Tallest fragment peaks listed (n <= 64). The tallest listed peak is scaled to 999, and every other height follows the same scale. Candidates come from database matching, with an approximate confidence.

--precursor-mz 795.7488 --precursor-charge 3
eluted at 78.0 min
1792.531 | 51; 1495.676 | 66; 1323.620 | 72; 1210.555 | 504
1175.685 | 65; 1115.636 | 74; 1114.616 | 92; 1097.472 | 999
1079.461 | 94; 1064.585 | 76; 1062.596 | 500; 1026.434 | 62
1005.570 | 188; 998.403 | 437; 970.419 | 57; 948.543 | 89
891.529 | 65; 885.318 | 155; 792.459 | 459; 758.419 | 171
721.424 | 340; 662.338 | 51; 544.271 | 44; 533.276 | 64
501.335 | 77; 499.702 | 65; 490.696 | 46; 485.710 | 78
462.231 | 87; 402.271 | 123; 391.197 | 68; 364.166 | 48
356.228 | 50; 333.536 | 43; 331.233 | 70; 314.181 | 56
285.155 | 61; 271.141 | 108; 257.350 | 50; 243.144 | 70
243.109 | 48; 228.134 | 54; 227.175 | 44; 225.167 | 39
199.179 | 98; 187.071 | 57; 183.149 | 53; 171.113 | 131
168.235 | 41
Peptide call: ASESEEHDLVIIGGGVAGYVAAIK
Match confidence: near certain, 99%
Calculated mass: 2384.2224 Da
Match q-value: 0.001
Protein match: Dihydrolipoyl dehydrogenase (ASPBRDRAFT_195411, A0A1L9UMB4)
Position in protein: 44-67
Organism: Aspergillus brasiliensis
Precursor neutral mass: 2384.225 Da
Stretches of unproven order: A1-D8, G18-Y19, A22-K24
Peak labels:
331.23,y3
402.27,y4
501.34,y5
721.42,y7
792.46,y8
891.53,y9
948.54,y10
1005.57,y11
1062.60,y12
1175.69,y13
885.32,b8
998.40,b9
499.70,b9^2
1097.47,b10
1210.56,b11
490.70,b9-H2O^2
1079.46,b10-H2O
171.11,int. IG
199.18,int. II-CO
227.18,int. II
228.13,int. IGG
271.14,int. GGGV
285.16,int. IGGG
391.20,int. VAGY

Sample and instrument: Taxon: Aspergillus brasiliensis CBS 101740. Proteins briefly migrated in SDS-PAGE, excised as a single band, cysteines alkylated, trypsin digested; label-free LC-MS/MS on a Q Exactive HF. Conditions of this sample: strain: CBS 101740; material: conidia; treatment: untreated control; dose: 0 J/cm2. The peptides result from digestion with trypsin. Run on Q Exactive HF.